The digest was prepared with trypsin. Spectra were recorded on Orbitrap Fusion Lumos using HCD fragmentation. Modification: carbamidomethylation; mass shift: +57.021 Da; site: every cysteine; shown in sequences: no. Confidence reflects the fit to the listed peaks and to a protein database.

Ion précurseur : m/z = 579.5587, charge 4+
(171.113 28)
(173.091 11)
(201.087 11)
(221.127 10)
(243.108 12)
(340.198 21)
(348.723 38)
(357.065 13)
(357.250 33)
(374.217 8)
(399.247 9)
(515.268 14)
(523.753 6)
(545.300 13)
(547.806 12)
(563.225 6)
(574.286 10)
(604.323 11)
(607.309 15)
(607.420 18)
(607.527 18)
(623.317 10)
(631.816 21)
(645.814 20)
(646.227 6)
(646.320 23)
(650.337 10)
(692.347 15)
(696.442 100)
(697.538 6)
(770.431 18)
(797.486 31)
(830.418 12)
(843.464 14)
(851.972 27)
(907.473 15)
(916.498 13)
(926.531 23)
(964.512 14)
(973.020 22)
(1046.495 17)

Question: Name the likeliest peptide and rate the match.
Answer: VAAENQYGRGPFVETPK(gg)PIK [high, 99%]

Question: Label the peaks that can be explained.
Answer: [(357.250, "y3"), (696.442, "y5"), (348.723, "y5^2"), (797.486, "y6"), (399.247, "y6^2"), (926.531, "y7"), (770.431, "y13^2"), (851.972, "y14^2"), (973.020, "y16^2"), (171.113, "b2"), (1046.495, "b10"), (523.753, "b10^2"), (645.814, "b12^2"), (907.473, "y15-NH3^2"), (964.512, "y16-NH3^2"), (173.091, "AE-CO internal"), (201.087, "AE internal"), (243.108, "NQ internal"), (340.198, "PK(gg) internal"), (574.286, "PFVET internal"), (646.320, "b12^2 iso1")]

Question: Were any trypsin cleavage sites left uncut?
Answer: It contains 1, located after R9.